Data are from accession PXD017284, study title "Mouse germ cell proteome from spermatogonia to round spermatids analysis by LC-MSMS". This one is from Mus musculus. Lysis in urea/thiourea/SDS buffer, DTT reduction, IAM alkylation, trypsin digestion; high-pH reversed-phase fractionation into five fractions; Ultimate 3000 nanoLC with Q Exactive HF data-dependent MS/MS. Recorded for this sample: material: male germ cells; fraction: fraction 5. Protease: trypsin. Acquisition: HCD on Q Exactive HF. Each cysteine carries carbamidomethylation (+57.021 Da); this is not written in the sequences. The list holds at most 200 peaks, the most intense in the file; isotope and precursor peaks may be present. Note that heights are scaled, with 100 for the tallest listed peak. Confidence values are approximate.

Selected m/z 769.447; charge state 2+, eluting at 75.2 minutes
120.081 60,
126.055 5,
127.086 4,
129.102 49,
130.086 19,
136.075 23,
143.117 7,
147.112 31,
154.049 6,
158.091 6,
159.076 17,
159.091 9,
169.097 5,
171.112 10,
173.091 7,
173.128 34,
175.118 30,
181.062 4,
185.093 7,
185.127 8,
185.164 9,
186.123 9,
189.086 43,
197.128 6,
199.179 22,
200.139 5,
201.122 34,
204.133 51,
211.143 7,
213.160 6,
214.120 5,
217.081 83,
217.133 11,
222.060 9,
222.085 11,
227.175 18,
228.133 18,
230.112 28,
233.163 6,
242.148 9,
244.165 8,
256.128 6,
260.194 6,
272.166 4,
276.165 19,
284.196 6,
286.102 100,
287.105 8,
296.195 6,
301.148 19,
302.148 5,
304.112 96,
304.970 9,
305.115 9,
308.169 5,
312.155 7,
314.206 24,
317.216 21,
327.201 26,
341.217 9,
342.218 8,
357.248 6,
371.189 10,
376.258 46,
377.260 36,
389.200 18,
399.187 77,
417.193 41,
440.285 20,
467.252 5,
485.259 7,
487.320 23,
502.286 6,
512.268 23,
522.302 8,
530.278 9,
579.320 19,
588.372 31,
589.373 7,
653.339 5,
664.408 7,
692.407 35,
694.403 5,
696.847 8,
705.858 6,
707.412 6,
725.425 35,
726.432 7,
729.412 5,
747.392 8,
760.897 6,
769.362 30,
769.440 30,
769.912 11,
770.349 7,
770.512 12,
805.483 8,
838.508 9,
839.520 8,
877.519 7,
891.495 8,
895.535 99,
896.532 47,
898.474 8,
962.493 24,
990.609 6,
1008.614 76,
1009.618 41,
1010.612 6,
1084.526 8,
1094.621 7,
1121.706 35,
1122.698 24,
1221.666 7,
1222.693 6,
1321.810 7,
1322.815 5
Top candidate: SESLLLGLHTGLLGK [near certain, 99%]
Mods: none
Molecular formula: C69H120N18O21
Intensity explained: 61%
Bond coverage: 12 of 14
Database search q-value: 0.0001
Protein's organism: Mus musculus
Stretches of unproven order: S1-E2, G11-L12
Ion assignments: y1-H2O+ (129.102) | y1-NH3+ (130.086) | int(LG-CO) (143.117) | y1+ (147.112) | int(TG) (159.076) | int(LG) (171.112) | int(SL-CO) (173.128) | y2-H2O+ (186.123) | a2+ (189.086) | int(LL-CO) (199.179) | int(SL) (201.122) | y2+ (204.133) | b2+ (217.081) | int(LL) (227.175) | int(LLG) (284.196) | b3-H2O+ (286.102) | b3-H2O+ 13C (287.105) | int(SLL-H2O) (296.195) | b3+ (304.112) | b3+ 13C (305.115) | int(GLH) (308.169) | int(SLL) (314.206) | y3+ (317.216) | int(GLLG) (341.217) | a4+ (389.200) | b4-H2O+ (399.187) | b4+ (417.193) | y5+ (487.320) | a5+ (502.286) | b5-H2O+ (512.268) | b5+ (530.278) | y6+ (588.372) | y6+ 13C (589.373) | y7-H2O+ (707.412) | y7+ (725.425) | y7+ 13C (726.432) | y8+ (838.508) | y9-H2O+ (877.519) | y9+ (895.535) | y9+ 13C (896.532) | y10-H2O+ (990.609) | y10+ (1008.614) | y10+ 13C (1009.618) | y11+ (1121.706) | b12+ (1221.666) | y13+ (1321.810) | y13+ 13C (1322.815)